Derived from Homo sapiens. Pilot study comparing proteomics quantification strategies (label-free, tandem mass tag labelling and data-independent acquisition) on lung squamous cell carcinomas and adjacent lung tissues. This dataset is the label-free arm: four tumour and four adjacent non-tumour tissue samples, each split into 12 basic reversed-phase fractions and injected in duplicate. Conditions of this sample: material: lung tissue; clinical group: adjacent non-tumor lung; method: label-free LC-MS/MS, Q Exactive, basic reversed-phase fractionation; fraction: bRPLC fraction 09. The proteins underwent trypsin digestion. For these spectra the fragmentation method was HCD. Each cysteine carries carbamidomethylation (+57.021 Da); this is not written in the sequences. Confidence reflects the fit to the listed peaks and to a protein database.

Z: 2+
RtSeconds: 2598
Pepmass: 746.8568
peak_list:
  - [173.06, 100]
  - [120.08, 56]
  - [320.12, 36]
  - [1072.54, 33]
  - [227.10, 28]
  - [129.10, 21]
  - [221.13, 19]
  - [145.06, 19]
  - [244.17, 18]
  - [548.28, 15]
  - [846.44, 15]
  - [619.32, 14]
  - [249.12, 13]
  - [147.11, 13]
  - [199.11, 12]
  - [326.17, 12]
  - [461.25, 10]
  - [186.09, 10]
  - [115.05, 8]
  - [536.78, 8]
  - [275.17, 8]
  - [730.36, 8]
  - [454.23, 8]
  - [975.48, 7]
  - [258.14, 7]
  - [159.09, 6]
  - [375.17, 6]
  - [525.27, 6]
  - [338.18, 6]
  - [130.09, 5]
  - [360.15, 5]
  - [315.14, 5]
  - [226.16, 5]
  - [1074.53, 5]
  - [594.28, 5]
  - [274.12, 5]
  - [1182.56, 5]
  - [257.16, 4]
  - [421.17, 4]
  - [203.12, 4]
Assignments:
173.06: b1
120.08: imm(F)
320.12: b2
1072.54: y9
227.10: int. PE
129.10: y1-H2O
221.13: int. FT-CO
145.06: a1
548.28: y4
846.44: y7
619.32: y5
249.12: int. FT
147.11: y1
199.11: int. TP
326.17: int. PEV
461.25: y3
536.78: y9^2
275.17: y2
454.23: int. PEVQ
975.48: y8
258.14: y2-NH3
159.09: imm(W)
525.27: int. PEVQA
130.09: y1-NH3
315.14: int. WQ
274.12: int. SW
257.16: y2-H2O
421.17: b3
Sequences that fit:
1. [Carbamyl]-EFTPEVQASWQK | secure
Molecular formula: C67H97N17O22
Error: -0.2 ppm
Matched intensity: 85%
Bond coverage: 10 of 11